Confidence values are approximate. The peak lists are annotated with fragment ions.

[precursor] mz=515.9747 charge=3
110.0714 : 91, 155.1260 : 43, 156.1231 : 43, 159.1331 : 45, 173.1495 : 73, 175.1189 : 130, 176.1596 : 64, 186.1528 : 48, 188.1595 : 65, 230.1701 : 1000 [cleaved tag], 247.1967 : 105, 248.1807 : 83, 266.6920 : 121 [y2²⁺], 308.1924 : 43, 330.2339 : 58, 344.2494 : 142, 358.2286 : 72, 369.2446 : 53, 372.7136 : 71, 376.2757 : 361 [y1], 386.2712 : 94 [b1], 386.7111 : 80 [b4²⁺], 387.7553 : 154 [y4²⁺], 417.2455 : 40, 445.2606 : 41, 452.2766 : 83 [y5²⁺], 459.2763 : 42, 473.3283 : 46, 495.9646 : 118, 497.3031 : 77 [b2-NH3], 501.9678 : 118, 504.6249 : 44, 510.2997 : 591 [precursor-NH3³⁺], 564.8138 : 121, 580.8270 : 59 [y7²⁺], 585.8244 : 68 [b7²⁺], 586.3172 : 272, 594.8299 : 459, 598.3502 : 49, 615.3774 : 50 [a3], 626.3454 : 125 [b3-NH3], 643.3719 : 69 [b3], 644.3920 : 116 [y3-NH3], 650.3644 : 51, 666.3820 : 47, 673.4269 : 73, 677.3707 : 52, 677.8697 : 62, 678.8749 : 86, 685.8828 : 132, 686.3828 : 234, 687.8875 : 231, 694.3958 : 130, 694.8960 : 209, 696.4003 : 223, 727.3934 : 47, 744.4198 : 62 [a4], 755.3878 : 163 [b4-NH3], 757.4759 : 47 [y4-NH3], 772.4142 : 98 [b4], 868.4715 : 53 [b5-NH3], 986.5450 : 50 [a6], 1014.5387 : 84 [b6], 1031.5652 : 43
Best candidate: (+229.16)-RQEELERK(+229.16)
Estimated confidence: near certain, 99%
Mods: a TMT 6/10/11-plex tag on the N-terminus and a TMT 6/10/11-plex tag on K8; Molecular formula: C60[13C]8H118N18[15N]2O20; Error: -1.1 ppm; Matched intensity: 46%; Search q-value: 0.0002; Protein: Secretory carrier-associated membrane protein 1 (Scamp1, Q8K021); Protein's organism: Mus musculus; Residues the ladder does not order: Q2-E3, L5-E6

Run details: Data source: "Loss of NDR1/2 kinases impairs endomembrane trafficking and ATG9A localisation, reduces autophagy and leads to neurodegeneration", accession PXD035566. The biological material was derived from Mus musculus. Sample details: strain: C57BL/6J background; material: hippocampus; time: postnatal day 20; extract: total proteome (phospho-enrichment flow-through), high-pH reversed-phase fraction; tmt mix: 5 control and 5 Ndr1/2 double knockout hippocampi; fraction: high-pH fraction 4. Proteolysis was carried out with trypsin. Spectra were recorded on Orbitrap Eclipse using HCD fragmentation.